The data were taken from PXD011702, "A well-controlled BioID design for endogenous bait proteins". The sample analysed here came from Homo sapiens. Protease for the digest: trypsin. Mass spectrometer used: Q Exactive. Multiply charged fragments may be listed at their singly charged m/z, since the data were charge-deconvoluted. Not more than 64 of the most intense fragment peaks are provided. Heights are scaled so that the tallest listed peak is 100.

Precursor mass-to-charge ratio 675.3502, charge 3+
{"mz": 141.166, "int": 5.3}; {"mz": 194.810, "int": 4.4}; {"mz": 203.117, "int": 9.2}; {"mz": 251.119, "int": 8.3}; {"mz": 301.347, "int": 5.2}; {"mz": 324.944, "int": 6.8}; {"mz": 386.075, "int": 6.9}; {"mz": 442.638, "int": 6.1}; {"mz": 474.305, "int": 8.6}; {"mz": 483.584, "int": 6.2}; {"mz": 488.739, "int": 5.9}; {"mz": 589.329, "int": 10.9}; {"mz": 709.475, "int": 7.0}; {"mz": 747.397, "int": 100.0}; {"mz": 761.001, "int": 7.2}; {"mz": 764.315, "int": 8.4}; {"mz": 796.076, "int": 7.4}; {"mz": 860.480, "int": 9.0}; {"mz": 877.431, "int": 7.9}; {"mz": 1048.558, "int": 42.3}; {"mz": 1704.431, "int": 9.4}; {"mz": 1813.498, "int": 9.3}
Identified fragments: 474.305: y4, 589.329: y5, 747.397: y7, 860.480: y8, 1048.558: y10, 251.119: a2
Assignment: FMDDIAALVSTIASDIVSR, 90%
Modifications: none
Elemental formula: C88H146N22O30S
Theoretical neutral mass: 2023.0296 Da
Backbone bonds with an ion: 5 of 18
Protein's organism: Homo sapiens
Neutral mass: 2023.029 Da